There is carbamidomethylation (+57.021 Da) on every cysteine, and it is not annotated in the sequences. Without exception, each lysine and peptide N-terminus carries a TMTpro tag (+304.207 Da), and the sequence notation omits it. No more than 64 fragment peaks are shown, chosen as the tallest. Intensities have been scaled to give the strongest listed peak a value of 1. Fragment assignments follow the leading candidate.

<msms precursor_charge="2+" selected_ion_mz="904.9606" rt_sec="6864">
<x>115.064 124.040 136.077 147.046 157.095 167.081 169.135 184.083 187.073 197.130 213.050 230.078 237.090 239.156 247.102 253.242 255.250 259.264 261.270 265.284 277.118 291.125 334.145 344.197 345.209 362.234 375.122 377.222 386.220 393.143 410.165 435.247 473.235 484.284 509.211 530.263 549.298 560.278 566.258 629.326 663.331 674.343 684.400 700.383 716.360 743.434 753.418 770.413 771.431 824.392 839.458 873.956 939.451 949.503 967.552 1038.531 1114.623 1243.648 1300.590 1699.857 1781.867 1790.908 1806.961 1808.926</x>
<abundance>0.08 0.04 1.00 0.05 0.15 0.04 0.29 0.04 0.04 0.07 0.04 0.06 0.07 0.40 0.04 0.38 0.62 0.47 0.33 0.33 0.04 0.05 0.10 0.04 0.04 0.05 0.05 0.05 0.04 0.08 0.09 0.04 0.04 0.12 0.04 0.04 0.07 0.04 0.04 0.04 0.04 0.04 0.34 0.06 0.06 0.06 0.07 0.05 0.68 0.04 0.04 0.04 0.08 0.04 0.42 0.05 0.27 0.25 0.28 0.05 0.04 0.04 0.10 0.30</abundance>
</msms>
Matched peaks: 136.08 -> imm(Y); 230.08 -> y2-NH3; 247.10 -> y2; 344.20 -> int. PVF; 362.23 -> b1; 393.14 -> y3-NH3; 410.17 -> y3; 530.26 -> int. PVFEG; 566.26 -> y5; 629.33 -> int. PVFEGV; 684.40 -> b4; 743.43 -> a5; 753.42 -> b5-H2O; 771.43 -> b5; 967.55 -> b7; 1114.62 -> b8; 1243.65 -> b9
Assignment: GPPQSPVFEGVYNN (99%)
Modifications: only the fixed ones; Monoisotopic mass: 1807.9066 Da; Explained intensity: 39%; Backbone bonds with an ion: 8 of 13; Observed mass: 1807.907 Da; Specificity: one end was not made by the enzyme

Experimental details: The biological material was derived from Cricetulus griseus. Recorded for this sample: run type: fraction series; strain: CHO-K1 GS; material: cells; extract: tryptic peptides, high pH reversed-phase fraction; fraction: fraction 2. The protease used was trypsin. Instrument | timsTOF Pro.